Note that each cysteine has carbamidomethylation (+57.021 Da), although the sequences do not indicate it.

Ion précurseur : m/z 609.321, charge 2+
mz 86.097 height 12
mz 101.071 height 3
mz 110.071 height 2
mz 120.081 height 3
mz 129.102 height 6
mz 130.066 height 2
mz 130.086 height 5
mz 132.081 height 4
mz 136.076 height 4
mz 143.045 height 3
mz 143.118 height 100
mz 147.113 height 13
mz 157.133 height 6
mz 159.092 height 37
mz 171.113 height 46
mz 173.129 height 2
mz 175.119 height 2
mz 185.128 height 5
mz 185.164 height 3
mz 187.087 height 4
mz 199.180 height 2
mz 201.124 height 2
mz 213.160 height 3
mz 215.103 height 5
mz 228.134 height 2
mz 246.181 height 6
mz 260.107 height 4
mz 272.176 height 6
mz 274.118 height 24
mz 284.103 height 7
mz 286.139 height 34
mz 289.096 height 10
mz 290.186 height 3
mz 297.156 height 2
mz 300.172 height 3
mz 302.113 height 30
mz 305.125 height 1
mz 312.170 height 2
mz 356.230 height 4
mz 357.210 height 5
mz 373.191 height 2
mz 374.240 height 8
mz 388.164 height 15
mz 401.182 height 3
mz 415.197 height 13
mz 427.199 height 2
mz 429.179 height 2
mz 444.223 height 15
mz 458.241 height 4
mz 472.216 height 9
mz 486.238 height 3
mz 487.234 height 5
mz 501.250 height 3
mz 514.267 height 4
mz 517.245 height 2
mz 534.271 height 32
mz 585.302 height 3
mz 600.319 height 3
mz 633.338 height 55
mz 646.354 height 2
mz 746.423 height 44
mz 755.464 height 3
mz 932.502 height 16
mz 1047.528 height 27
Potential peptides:
- AVDWIVCQVK: 99%
PTMs: only the fixed ones
Monoisotopic mass: 1216.6274 Da
Bonds covered: 8 of 9
Protein's organism: Psylliodes chrysocephalus
Order not shown by the fragments: A1-V2
Annotation: a2 = 143.118, y5 = 633.338, b2 = 171.113, y6 = 746.423, immonium W = 159.092, b3 = 286.139, y4 = 534.271, int. DW = 302.113, y8 = 1047.528, int. DW-CO = 274.118, y7 = 932.502, a4 = 444.223, int. VCQ = 388.164, y1 = 147.113, int. DWI = 415.197, immonium L/I = 86.097, int. CQ = 289.096, b4 = 472.216, y3 = 374.240, y1-H2O = 129.102, y2 = 246.181, int. WI-CO = 272.176, y1-NH3 = 130.086, y3-NH3 = 357.210, int. VD = 215.103, int. VCQV = 487.234, y3-H2O = 356.230, int. VDWI = 514.267, int. VC = 260.107, y7-NH3++ = 458.241, b5 = 585.302, int. WI = 300.172, int. IV-CO = 185.164, p-H2O++ = 600.319, int. VDW = 401.182, int. IVCQ = 501.250, int. IV = 213.160, immonium Q = 101.071, int. QV = 228.134, y4-NH3 = 517.245, int. IVC = 373.191

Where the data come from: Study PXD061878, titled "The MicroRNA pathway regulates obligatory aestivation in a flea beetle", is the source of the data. The analysed material came from Psylliodes chrysocephalus. Recorded for this sample: material: whole body, adult females (pool of 4). The peptides come from proteins digested with trypsin. How were the spectra acquired? On Q Exactive, using HCD.